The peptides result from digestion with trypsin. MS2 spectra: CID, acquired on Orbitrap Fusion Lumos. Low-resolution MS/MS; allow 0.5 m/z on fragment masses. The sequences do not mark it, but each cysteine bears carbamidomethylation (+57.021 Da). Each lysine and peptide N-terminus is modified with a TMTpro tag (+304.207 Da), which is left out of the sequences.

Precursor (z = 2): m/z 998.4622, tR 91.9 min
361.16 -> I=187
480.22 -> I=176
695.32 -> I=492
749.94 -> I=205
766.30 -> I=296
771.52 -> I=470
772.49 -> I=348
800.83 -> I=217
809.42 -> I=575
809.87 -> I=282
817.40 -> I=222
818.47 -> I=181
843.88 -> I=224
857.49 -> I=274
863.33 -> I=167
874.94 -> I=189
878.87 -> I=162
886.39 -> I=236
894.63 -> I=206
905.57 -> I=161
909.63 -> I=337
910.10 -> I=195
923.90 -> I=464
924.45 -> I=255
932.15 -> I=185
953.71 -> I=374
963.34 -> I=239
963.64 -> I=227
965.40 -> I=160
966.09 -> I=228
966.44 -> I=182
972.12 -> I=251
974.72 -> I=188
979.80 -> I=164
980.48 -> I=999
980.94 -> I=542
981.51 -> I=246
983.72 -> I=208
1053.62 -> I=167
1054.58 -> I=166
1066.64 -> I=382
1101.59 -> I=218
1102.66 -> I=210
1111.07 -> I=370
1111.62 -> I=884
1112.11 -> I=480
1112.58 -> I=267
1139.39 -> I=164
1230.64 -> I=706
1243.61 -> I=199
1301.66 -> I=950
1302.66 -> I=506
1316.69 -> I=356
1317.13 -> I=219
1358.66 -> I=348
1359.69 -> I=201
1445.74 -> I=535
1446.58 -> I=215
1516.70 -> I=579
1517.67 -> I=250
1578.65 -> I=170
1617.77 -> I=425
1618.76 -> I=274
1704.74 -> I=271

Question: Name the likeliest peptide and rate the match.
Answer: LFYEEDEAGSATSCL
Estimated confidence: near certain
Not ruled out: none

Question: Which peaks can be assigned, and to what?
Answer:
| m/z | ion |
|---|---|
| 480.22 | y4 |
| 695.32 | y7 |
| 766.30 | y8 |
| 1139.39 | y11 |
| 1578.65 | y14 |
| 857.49 | b4 |
| 1101.59 | b6 |
| 1230.64 | b7 |
| 1301.66 | b8 |
| 1358.66 | b9 |
| 1445.74 | b10 |
| 1516.70 | b11 |
| 1617.77 | b12 |
| 1704.74 | b13 |
| 361.16 | y3-18 |
| 1302.66 | b8 13C |
| 1359.69 | b9 13C |
| 1446.58 | b10 13C |
| 1517.67 | b11 13C |
| 1618.76 | b12 13C |

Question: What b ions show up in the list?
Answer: b4, b6, b7, b8, b9, b10, b11, b12 and b13.

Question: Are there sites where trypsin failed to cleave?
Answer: Missed cleavages: none.

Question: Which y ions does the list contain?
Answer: y4, y7, y8, y11 and y14.

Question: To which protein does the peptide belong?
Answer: Tumor necrosis factor receptor superfamily member 10D (TNFRSF10D, Q9UBN6), residues 372 to 386.